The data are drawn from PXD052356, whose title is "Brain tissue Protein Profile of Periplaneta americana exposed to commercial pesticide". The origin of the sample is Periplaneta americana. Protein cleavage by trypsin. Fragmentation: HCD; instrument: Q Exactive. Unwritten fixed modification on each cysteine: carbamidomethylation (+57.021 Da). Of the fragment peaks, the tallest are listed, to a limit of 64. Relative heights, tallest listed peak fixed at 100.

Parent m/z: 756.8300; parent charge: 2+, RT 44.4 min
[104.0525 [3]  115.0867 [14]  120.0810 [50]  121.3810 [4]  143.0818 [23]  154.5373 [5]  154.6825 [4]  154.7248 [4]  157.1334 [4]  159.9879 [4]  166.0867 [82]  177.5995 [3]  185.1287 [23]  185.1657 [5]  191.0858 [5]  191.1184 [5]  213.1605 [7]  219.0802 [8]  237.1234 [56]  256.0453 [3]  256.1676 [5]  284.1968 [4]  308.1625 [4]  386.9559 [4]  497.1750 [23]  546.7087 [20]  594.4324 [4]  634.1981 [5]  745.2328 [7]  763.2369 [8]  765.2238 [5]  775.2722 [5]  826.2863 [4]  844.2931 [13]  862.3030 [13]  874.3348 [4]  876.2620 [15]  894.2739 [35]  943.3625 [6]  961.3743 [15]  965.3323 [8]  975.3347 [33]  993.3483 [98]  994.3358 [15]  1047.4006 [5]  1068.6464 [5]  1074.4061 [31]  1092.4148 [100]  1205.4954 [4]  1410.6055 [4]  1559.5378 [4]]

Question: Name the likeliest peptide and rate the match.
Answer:
  MSGGSDDDEVVIAAF - 99%

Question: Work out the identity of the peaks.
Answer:
y1 +F: 166.0867
y2 +A: 237.1234
y3 +A: 308.1625
b2 +MS: 219.0802
b8: 765.2238
b9 +E: 894.2739
b10 +V: 993.3483
b11 +V: 1092.4148
b12 +I: 1205.4954
b9-H2O: 876.2620
b10-H2O: 975.3347
b11-H2O: 1074.4061
a2: 191.0858
int(AA-CO): 115.0867
int(AA): 143.0818
int(IA-CO): 157.1334
int(IA): 185.1287
int(VI-CO): 185.1657
int(VI): 213.1605
int(IAA): 256.1676
int(VIA): 284.1968
imm(M): 104.0525
imm(F): 120.0810

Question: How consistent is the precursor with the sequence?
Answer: The calculated m/z comes out at 756.8298, for an error of +0.3 ppm.